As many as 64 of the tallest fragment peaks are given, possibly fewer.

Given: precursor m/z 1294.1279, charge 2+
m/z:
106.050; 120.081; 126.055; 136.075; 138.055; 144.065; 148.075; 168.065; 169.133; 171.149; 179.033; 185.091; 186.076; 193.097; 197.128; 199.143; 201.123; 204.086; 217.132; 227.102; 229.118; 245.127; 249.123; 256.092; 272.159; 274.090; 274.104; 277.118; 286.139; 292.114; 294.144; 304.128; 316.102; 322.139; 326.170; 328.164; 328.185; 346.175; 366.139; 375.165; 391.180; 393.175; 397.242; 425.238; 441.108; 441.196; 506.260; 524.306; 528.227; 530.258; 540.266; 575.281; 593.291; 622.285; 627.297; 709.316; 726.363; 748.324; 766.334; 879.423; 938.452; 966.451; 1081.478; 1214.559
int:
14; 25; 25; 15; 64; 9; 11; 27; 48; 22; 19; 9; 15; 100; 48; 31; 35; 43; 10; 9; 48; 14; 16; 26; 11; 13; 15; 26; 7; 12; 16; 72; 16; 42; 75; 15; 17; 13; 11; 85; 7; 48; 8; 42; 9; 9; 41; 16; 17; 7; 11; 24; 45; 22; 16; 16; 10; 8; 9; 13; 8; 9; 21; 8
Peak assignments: y1 = 106.050; y3 = 292.114; y4 = 391.180; b2 = 322.139; b3 = 393.175; b4 = 506.260; b5 = 593.291; b8 = 938.452; b10 = 1214.559; y3-H2O = 274.104; b2-H2O = 304.128; b3-H2O = 375.165; b5-H2O = 575.281; a1 = 193.097; a2 = 294.144; int. ALS = 272.159; int. VEG = 286.139; int. PVE = 326.170; int. PFT-H2O = 328.164; int. VEV = 328.185; int. PFT = 346.175; int. PVEV = 425.238; int. DPVE = 441.196; int. PVEVV = 524.306; int. PFTFE = 622.285; int. PFTFES = 709.316; imm. F = 120.081; imm. Y = 136.075
Assignment: (cam)-YTALSPFTFESGISDPVEVVVEGS
ID confidence: 40%
Other contenders: other, probability 60%
Neutral mass: 2586.241 Da

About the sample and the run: Species: Rattus norvegicus. For digestion, trypsin was used.